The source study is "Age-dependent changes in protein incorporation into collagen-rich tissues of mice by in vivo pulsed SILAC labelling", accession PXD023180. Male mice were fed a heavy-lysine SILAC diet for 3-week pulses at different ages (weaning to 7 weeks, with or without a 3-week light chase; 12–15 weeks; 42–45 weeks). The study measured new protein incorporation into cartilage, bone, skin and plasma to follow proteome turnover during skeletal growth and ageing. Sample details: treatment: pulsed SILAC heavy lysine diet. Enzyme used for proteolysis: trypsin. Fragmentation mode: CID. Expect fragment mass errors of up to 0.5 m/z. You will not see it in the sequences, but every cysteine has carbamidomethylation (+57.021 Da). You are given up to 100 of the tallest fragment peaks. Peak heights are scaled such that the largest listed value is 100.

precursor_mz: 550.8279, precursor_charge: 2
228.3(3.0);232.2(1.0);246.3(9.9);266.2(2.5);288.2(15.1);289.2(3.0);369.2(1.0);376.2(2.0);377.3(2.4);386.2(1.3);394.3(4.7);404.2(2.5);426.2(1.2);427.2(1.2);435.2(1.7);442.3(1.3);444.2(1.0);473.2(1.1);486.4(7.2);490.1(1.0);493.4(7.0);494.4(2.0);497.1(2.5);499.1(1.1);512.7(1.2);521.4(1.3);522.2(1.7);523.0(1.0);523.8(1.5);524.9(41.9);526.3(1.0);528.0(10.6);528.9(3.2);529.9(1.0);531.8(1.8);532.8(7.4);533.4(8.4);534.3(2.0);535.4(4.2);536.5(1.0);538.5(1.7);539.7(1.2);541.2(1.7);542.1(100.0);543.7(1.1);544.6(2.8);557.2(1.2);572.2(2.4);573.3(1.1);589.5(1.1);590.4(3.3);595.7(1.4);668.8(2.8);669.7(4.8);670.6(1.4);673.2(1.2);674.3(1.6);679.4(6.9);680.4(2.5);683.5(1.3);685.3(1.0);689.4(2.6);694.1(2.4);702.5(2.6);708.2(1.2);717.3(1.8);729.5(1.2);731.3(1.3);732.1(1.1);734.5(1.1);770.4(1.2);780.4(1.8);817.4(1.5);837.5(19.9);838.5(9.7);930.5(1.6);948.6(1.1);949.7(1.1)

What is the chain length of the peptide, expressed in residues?
Its length is 9 residues.

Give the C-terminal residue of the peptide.
That is lysine (K).

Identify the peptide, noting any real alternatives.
{"EK[Label:13C(6)]GTWVQLK[Label:13C(6)]": "99%"}

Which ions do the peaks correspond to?
542.1 [p-H2O^2] | 837.5 [y7] | 246.3 [b2-H2O] | 838.5 [y7 iso1] | 486.4 [y8^2] | 493.4 [y4] | 394.3 [y3] | 590.4 [b5-H2O] | 689.4 [b6-H2O] | 404.2 [b4-H2O] | 266.2 [y2] | 377.3 [y3-NH3] | 376.2 [y3-H2O] | 494.4 [y4 iso1]

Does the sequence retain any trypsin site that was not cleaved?
No missed sites.

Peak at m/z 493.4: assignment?
The peak at m/z 493.4 is assigned to y4, which represents the last 4 residues (VQLK), charge 1+.

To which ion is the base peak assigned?
Ion: p-H2O^2. m/z: 542.1. Corresponds to the whole peptide after loss of water.